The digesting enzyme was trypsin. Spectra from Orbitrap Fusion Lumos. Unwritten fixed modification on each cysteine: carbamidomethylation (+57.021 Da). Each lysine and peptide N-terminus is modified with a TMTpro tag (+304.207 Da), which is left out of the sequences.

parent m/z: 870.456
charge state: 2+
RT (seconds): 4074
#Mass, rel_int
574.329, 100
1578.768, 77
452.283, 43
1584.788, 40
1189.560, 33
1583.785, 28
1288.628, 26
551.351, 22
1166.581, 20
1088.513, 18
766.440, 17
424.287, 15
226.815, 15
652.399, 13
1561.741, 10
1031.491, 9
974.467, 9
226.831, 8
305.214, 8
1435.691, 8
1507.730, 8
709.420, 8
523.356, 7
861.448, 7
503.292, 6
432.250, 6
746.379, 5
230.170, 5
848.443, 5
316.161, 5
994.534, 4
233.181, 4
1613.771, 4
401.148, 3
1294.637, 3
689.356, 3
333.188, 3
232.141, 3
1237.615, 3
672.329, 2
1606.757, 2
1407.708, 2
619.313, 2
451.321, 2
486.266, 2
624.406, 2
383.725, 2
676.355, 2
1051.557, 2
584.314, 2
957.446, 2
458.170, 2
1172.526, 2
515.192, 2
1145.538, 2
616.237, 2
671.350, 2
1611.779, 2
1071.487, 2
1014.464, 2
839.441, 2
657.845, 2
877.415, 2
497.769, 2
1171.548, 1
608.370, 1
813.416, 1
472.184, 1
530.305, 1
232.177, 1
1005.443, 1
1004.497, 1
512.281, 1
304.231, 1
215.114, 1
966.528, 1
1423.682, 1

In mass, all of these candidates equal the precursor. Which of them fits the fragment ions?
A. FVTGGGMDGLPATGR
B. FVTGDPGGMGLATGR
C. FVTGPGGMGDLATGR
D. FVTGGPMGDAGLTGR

D, which is FVTGGPMGDAGLTGR. In terms of matched b and y ions, the counts are 13 for A, 13 for B, 14 for C and 23 for D.

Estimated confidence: 0.99
Labelled peaks: y2-NH3+ at 215.114, y2+ at 232.141, whole tag at 305.214, y3-NH3+ at 316.161, y3+ at 333.188, PMGD internal at 401.148, a1+ at 424.287, b1+ at 452.283, PMGDA internal at 472.184, y5-NH3+ at 486.266, y5+ at 503.292, a2+ at 523.356, b2+ at 551.351, y6+ at 574.329, a3+ at 624.406, b3+ at 652.399, y7-H2O+ at 671.350, y7-NH3+ at 672.329, y7+ at 689.356, b4+ at 709.420, y8+ at 746.379, b5+ at 766.440, precursor-H2O++ at 861.448, y9+ at 877.415, y10-NH3+ at 957.446, y10+ at 974.467, b7+ at 994.534, y11-NH3+ at 1014.464, y11+ at 1031.491, b8+ at 1051.557, y12-NH3+ at 1071.487, y12+ at 1088.513, b9+ at 1166.581, y13-H2O+ at 1171.548, y13-NH3+ at 1172.526, y13+ at 1189.560, b10+ at 1237.615, y14+ at 1288.628, b11+ at 1294.637, b12+ at 1407.708